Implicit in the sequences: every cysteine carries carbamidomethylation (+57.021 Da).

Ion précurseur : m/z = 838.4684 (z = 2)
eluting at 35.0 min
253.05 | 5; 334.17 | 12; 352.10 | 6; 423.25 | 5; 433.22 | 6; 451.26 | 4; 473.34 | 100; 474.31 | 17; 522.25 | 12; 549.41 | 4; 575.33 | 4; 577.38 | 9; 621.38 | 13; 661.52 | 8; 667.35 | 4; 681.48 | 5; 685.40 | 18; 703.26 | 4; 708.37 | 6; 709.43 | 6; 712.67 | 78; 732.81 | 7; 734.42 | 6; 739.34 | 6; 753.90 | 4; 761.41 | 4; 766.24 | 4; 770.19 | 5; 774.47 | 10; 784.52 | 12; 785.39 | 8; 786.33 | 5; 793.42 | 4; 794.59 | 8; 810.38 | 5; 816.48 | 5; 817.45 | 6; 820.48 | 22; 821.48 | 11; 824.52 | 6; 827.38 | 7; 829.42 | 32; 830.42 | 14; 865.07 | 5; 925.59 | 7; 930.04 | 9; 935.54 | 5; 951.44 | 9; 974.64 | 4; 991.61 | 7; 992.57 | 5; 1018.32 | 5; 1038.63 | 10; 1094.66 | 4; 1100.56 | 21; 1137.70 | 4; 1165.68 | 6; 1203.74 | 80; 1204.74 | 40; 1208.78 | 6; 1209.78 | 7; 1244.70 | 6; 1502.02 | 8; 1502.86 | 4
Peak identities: 473.34 (y5); 685.40 (y7); 712.67 (y14(2+)); 770.19 (y15(2+)); 253.05 (b2); 352.10 (b3); 451.26 (b4); 522.25 (b5); 621.38 (b6); 734.42 (b7); 991.61 (b9); 1203.74 (b11); 667.35 (y7-18); 824.52 (y8-17); 925.59 (y9-17); 1038.63 (y10-17); 1137.70 (y11-17); 1208.78 (y12-17); 334.17 (b3-18); 433.22 (b4-18); 817.45 (b8-18); 974.64 (b9-17); 423.25 (a4); 829.42 (prec-18(2+)); 474.31 (y5 13C); 992.57 (b9 13C); 1204.74 (b11 13C)
Putative peptide: HDVVAVLTRPDAAVGR
Confidence: confident
PTMs: none
Elemental formula: C72H122N24O22
Theoretical neutral mass: 1674.9166 Da
Explained intensity: 65%
Bonds covered: 9 of 15
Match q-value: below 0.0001
Species: Cutibacterium granulosum

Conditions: Sample species: Cutibacterium granulosum DSM 20700. Digestion enzyme: trypsin. MS/MS on Orbitrap Fusion Lumos, fragmentation by CID. Fragment tolerance: 0.5 m/z.